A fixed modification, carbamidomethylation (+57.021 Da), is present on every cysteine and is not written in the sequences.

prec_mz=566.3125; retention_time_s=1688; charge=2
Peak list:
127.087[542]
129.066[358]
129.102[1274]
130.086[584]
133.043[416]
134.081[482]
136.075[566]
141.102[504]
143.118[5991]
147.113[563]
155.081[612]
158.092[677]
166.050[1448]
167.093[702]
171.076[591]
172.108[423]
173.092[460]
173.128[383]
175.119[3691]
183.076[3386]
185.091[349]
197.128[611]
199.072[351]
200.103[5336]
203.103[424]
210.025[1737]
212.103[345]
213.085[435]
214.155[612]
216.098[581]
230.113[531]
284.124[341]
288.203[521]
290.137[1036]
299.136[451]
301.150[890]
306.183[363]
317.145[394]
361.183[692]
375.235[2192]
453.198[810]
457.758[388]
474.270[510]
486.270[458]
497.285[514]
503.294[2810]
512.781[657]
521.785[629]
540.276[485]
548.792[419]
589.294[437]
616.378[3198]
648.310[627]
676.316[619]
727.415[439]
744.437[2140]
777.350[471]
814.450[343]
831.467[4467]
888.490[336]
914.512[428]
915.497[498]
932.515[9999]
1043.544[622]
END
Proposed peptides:
  AQTSQIQSIR (99%)
Modifications: none | Elemental formula: C46H82N16O17 | Monoisotopic mass: 1130.6044 Da | Matched intensity: 62% | Source protein: Beta-crystallin A3 (CRYBA1, P05813) | Location: 202-211 | Species: Homo sapiens | Observed mass: 1130.610 Da | Order taken from the database: A1-Q2
Peak labels: y1-NH3 at 158.092, a2 at 172.108, y1 at 175.119, b2-NH3 at 183.076, b2 at 200.103, internal QT-H2O at 212.103, internal SQ at 216.098, internal QT at 230.113, b3-NH3 at 284.124, y2 at 288.203, internal QTS-H2O at 299.136, b3 at 301.150, internal QTS at 317.145, y3 at 375.235, y8-H2O++ at 457.758, y4-NH3 at 486.270, y4 at 503.294, y9-H2O++ at 521.785, y5 at 616.378, y6-NH3 at 727.415, y6 at 744.437, y7-NH3 at 814.450, y7 at 831.467, y8-H2O at 914.512, y8-NH3 at 915.497, y8 at 932.515, y9-NH3 at 1043.544

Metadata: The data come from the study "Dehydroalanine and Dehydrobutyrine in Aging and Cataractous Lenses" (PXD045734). Sample origin: Homo sapiens. The study quantifies dehydroalanine and dehydrobutyrine modifications on human lens proteins as a function of donor age and age-related nuclear cataract. Lenses from donors of different age groups, with or without cataract, were dissected into regions and fractionated by solubility before label-free proteomics. Sample details: material: lens fiber cells; extract: urea-insoluble fraction; lens region: inner nucleus. Proteolysis was carried out with trypsin. The measurements used Q Exactive as the mass spectrometer and HCD for fragmentation.